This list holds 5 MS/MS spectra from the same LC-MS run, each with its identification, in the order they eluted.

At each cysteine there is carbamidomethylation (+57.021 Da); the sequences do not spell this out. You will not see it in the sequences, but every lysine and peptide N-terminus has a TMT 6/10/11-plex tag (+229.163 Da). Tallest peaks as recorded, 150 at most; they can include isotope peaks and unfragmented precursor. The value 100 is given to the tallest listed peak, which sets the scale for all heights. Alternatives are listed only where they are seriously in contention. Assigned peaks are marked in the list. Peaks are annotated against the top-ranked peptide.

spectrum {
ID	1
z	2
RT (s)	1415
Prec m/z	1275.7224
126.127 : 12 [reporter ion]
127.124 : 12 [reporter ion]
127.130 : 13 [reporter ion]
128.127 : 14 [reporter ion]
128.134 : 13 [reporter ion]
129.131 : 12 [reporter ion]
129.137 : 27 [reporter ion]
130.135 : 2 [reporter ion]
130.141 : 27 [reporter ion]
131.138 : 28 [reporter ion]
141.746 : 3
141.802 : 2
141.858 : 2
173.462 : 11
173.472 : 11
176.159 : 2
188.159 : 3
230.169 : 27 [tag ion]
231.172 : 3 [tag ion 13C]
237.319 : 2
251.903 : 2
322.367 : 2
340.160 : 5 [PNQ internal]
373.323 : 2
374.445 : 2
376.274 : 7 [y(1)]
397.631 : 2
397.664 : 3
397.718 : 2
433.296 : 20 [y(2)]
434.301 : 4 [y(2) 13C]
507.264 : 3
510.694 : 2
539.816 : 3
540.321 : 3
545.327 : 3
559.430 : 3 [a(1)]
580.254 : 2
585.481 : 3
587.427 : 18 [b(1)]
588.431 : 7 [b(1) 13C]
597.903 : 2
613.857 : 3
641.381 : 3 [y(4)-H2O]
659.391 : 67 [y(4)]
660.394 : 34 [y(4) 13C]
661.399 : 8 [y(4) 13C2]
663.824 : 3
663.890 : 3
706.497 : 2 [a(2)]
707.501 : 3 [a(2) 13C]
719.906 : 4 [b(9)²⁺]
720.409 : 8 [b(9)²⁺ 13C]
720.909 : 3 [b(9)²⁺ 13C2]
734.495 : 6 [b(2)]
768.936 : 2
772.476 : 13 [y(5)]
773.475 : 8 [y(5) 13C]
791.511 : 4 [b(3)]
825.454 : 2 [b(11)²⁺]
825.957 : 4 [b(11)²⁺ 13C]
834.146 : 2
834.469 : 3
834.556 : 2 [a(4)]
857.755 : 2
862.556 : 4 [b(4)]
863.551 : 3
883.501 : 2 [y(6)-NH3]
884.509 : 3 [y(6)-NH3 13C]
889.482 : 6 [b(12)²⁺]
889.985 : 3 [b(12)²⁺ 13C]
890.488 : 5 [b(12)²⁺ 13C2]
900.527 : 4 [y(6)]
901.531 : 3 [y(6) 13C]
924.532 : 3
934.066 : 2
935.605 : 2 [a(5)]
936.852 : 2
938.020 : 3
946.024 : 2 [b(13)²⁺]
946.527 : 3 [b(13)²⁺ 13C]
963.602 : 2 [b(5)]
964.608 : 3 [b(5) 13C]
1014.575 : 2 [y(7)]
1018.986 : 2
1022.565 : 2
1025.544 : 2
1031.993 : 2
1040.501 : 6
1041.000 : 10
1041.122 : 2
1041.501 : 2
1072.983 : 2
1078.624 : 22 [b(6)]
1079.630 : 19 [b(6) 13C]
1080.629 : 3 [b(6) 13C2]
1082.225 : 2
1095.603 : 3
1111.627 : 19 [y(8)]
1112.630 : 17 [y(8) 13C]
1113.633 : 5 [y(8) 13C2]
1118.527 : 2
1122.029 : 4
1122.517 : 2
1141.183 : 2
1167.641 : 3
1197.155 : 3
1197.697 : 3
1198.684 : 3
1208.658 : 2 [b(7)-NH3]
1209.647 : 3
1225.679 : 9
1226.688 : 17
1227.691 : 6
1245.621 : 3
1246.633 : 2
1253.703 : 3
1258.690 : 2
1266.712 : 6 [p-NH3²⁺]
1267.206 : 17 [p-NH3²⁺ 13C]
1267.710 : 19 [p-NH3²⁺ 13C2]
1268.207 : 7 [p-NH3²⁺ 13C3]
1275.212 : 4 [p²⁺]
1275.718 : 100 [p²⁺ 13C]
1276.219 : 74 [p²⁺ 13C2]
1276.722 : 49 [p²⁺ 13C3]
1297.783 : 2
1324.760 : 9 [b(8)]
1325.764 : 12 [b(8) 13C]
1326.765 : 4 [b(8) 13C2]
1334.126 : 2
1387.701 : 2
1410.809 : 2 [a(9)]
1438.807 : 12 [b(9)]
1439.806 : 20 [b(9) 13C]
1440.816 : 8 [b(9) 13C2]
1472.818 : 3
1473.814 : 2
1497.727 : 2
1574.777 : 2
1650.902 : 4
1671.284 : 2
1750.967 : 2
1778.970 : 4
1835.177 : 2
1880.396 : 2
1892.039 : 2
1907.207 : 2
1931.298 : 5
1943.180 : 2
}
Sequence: KFGATDFVNPNQLPEGK via the M+1 peak (98%)
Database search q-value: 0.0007; Protein: S-(hydroxymethyl)glutathione dehydrogenase (CTHT_0052630, G0SDQ6); Precursor neutral mass: 2549.430 Da (M+1 peak)

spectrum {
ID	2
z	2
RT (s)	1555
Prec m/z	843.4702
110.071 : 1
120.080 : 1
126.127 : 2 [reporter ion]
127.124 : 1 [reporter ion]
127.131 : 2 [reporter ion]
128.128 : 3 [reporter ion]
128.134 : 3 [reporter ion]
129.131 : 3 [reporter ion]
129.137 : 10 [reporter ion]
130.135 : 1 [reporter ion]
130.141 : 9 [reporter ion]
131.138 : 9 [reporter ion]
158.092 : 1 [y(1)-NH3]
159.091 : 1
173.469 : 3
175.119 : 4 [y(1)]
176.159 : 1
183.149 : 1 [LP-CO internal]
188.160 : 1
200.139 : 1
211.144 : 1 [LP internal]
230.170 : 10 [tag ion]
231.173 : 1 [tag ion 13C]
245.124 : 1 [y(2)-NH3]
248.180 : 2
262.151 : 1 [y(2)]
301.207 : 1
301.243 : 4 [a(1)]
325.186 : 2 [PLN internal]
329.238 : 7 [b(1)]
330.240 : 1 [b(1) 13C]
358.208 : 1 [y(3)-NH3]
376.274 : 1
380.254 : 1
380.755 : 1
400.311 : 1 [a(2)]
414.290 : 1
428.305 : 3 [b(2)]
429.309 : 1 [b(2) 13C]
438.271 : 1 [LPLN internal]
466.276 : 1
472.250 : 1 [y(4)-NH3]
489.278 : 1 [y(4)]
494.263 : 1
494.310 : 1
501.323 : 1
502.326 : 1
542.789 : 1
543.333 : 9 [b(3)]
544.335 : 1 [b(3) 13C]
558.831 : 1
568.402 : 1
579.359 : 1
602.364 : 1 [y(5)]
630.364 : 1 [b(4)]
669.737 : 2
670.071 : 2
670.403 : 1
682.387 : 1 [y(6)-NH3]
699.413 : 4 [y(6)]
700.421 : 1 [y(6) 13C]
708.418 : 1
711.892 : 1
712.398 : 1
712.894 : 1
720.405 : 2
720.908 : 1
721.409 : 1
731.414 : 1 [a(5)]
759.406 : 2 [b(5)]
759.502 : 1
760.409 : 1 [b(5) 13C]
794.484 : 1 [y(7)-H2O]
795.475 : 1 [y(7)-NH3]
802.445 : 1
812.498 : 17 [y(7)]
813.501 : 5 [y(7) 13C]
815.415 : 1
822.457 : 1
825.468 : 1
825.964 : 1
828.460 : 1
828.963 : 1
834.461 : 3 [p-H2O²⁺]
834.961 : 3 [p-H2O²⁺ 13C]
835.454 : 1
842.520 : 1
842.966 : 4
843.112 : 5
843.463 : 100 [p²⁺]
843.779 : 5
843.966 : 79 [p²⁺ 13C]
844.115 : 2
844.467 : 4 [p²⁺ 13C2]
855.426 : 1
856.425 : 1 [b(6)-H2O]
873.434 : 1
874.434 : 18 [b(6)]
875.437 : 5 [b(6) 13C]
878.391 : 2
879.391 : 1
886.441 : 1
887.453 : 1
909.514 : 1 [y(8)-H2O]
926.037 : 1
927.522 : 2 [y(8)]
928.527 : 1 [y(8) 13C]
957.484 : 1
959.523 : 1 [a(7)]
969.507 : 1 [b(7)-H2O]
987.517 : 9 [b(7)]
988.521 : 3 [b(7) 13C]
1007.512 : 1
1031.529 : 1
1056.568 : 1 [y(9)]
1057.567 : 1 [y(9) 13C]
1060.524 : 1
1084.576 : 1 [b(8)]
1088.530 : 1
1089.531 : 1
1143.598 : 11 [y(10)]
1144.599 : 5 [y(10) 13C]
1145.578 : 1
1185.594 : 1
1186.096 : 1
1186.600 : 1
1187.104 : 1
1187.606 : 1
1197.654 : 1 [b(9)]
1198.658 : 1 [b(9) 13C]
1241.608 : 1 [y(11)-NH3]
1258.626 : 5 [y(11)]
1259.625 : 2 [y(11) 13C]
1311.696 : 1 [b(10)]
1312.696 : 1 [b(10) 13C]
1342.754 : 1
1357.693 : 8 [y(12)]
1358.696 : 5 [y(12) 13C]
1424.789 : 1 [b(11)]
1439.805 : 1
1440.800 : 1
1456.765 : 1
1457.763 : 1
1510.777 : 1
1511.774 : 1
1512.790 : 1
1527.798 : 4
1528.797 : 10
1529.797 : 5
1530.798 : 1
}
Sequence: VVDSEDLPLNLSR (90%)
Precursor error: +3.6 ppm; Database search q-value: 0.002; Protein: Heat shock protein hsp90-like protein (CTHT_0068330, G0SH15); Precursor neutral mass: 1684.926 Da

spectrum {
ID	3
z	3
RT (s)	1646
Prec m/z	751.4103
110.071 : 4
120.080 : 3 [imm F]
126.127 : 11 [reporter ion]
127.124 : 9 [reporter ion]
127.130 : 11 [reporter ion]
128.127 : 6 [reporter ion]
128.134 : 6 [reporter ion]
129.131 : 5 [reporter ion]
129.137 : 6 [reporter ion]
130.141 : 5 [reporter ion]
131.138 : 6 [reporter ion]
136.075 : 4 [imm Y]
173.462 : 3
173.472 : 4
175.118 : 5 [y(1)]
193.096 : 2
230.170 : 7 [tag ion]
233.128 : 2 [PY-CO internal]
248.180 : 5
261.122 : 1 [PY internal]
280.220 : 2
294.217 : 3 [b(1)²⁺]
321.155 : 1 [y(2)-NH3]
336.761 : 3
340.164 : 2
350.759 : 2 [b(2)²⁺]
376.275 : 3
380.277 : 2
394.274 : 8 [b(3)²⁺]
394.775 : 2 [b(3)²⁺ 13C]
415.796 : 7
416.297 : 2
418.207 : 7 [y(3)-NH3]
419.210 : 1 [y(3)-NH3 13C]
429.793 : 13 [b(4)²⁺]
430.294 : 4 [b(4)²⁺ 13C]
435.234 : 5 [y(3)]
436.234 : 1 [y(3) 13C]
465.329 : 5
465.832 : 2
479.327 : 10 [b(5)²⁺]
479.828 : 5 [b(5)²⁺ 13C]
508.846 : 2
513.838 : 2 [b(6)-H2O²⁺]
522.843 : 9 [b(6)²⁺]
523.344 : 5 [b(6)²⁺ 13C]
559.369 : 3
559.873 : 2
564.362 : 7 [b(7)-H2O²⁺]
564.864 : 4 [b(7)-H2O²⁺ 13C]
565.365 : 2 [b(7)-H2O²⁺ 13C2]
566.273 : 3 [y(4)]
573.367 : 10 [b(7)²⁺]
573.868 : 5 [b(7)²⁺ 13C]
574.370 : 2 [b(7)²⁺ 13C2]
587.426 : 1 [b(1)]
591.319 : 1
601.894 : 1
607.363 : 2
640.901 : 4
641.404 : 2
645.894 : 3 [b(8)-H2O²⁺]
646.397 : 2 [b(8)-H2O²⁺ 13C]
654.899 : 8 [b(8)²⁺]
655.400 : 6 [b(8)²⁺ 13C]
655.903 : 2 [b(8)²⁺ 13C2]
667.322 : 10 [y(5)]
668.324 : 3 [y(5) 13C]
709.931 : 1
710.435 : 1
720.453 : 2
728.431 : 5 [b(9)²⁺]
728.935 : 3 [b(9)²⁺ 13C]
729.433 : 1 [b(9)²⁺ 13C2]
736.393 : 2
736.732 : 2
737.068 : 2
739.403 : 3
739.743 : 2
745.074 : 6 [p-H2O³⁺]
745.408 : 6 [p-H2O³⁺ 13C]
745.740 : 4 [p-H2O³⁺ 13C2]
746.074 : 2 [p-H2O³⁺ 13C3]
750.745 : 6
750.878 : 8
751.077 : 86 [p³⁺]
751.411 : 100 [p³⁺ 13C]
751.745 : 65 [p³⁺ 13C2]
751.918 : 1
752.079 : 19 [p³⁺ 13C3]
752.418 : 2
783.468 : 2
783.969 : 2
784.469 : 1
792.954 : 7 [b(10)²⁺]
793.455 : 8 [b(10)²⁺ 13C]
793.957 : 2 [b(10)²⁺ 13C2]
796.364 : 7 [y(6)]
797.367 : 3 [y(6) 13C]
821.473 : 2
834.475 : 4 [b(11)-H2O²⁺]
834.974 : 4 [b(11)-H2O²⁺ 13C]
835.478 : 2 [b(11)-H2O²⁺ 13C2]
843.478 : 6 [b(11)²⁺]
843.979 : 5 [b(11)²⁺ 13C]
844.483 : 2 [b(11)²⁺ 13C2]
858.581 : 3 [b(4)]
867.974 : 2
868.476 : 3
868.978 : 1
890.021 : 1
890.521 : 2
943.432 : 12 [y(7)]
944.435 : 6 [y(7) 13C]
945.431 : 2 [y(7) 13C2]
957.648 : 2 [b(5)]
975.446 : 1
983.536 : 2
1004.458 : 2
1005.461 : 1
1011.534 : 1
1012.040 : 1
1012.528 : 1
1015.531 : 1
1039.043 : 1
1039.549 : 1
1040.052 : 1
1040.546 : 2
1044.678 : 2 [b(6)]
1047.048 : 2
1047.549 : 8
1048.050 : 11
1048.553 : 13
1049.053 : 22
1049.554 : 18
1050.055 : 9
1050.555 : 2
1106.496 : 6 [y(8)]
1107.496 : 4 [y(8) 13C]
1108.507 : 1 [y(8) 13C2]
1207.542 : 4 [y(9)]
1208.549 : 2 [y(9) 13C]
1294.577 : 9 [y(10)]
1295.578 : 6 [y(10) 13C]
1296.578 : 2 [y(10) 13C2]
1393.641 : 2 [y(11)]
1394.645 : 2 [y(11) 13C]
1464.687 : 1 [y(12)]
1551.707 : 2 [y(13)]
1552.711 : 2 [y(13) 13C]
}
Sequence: KISAVSTYFETMPYR via the M+1 peak (99%)
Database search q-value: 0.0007; Protein: Serine hydroxymethyltransferase (CTHT_0016310, G0S282); Precursor neutral mass: 2251.209 Da (M+1 peak)

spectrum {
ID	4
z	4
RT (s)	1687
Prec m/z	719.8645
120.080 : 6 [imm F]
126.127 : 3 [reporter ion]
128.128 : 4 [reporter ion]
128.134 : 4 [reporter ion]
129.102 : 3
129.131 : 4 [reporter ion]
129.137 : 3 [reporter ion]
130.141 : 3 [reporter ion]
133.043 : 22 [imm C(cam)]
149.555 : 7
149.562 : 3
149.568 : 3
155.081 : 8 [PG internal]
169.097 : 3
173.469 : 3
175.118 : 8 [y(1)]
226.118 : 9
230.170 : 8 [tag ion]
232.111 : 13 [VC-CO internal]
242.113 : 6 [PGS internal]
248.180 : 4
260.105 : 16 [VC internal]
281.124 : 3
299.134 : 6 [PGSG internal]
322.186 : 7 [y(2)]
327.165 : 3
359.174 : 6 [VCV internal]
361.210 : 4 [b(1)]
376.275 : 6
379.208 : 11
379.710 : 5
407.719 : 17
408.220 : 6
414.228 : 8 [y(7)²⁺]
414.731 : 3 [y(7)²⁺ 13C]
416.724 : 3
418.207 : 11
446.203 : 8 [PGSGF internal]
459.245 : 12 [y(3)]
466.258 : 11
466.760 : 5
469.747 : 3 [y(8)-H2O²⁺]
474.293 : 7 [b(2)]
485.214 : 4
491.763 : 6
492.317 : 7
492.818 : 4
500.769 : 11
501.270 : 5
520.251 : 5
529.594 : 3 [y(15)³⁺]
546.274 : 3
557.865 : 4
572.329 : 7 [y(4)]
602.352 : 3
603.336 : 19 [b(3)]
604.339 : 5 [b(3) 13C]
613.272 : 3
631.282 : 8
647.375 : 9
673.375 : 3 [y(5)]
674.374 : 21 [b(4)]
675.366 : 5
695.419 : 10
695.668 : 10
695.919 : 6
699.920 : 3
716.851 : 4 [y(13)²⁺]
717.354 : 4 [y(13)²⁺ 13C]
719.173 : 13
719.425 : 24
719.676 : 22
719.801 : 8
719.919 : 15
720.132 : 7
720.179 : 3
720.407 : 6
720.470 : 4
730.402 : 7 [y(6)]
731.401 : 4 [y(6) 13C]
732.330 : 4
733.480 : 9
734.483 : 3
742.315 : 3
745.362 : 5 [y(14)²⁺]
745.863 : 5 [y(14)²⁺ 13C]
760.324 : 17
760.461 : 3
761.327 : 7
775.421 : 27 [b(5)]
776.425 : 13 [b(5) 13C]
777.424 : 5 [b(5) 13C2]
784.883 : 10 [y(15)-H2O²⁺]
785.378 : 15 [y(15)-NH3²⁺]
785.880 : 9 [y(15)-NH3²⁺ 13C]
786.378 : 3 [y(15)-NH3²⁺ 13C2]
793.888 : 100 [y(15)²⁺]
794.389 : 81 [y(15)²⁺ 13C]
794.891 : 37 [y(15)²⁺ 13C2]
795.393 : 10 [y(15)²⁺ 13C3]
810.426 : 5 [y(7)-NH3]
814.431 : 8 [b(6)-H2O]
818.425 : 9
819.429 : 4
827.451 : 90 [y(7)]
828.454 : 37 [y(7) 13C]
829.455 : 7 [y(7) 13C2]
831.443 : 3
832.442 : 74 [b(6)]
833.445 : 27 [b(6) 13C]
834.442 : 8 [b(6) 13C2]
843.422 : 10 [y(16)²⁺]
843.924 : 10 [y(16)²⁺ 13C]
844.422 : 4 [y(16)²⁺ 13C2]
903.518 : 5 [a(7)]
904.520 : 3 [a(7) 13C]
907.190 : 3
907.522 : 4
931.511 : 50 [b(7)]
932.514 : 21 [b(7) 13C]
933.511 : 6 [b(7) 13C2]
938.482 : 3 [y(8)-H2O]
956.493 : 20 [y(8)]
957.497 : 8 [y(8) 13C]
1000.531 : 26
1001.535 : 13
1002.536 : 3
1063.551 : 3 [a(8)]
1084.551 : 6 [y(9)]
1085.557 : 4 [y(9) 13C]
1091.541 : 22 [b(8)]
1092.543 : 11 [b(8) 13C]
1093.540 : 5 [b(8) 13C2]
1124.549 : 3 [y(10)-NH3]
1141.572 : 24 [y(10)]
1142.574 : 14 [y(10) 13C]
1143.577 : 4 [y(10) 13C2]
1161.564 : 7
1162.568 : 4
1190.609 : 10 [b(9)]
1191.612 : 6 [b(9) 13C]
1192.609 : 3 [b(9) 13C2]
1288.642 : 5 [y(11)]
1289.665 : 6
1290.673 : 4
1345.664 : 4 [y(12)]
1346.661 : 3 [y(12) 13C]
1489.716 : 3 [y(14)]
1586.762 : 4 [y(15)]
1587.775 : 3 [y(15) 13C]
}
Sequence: MLEATGVCVVPGSGFGQEPGTLHFR via the M+1 peak (99%)
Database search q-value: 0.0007; Protein: Glutamate pyruvate transaminase (CTHT_0044020, G0S8Z8); Precursor neutral mass: 2875.429 Da (M+1 peak)

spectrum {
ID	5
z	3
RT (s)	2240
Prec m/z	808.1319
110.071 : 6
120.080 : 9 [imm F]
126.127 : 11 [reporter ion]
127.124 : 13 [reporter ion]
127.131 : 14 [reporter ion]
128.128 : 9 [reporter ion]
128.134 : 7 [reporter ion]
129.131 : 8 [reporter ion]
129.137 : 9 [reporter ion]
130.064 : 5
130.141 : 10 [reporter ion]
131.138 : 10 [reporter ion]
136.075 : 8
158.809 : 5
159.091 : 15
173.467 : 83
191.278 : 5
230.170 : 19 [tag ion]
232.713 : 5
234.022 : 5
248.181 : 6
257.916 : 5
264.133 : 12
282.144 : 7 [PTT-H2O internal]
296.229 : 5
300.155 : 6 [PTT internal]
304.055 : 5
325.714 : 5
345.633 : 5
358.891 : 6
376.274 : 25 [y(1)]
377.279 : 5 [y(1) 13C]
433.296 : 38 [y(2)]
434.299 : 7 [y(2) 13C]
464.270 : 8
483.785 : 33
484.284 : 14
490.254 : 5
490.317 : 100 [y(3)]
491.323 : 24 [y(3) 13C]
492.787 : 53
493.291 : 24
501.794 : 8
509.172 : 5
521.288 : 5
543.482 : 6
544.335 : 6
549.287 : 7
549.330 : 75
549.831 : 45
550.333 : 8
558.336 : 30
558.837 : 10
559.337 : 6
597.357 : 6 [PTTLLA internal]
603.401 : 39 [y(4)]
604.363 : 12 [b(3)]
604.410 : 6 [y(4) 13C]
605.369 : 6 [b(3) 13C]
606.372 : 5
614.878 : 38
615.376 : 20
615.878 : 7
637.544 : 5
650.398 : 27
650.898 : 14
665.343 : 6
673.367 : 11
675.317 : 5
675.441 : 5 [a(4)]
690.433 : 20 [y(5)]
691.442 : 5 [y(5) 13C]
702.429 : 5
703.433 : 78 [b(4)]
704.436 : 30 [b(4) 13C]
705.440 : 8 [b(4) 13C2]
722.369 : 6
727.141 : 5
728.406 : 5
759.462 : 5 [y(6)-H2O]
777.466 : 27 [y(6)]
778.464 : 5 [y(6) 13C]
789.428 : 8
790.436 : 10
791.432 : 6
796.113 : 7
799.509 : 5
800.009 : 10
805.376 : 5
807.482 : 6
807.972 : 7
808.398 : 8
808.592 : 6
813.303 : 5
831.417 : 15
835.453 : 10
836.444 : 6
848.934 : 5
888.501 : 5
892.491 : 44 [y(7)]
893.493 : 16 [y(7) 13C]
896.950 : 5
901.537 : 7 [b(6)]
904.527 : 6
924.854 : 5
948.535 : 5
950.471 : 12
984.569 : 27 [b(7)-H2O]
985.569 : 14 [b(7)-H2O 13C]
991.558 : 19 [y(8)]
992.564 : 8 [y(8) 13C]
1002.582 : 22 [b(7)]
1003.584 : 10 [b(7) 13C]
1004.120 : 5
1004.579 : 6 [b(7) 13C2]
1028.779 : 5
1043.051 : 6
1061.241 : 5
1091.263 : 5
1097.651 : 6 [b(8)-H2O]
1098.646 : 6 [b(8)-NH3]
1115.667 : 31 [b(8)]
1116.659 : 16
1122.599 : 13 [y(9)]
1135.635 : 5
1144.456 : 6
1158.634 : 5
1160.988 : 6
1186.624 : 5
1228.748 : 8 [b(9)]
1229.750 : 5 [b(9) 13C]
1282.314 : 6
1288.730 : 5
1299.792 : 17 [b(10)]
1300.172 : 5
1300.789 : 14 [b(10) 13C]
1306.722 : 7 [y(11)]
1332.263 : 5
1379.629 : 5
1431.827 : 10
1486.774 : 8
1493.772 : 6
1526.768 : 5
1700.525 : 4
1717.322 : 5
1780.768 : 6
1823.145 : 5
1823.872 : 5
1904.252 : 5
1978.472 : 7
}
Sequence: FVQVPTTLLAMVDSSIGGK via the M+1 peak (99%)
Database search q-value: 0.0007; Protein: Pentafunctional AROM polypeptide (CTHT_0008860, G0S061); Precursor neutral mass: 2421.374 Da (M+1 peak)

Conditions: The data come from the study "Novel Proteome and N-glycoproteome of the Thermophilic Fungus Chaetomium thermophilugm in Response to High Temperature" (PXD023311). Organism of origin: Thermochaetoides thermophila. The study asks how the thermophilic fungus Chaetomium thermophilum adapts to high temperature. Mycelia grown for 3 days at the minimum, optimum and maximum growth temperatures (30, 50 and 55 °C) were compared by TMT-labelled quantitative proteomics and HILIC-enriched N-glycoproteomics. Sample conditions: strain: CGMCC 3.17990; material: mycelium; medium: CCM medium; time: 3 days growth; temperature: 30, 50 and 55 °C mixed in one TMT set; fraction: 12. Digest: trypsin. How were the spectra acquired? On Q Exactive Plus, using HCD.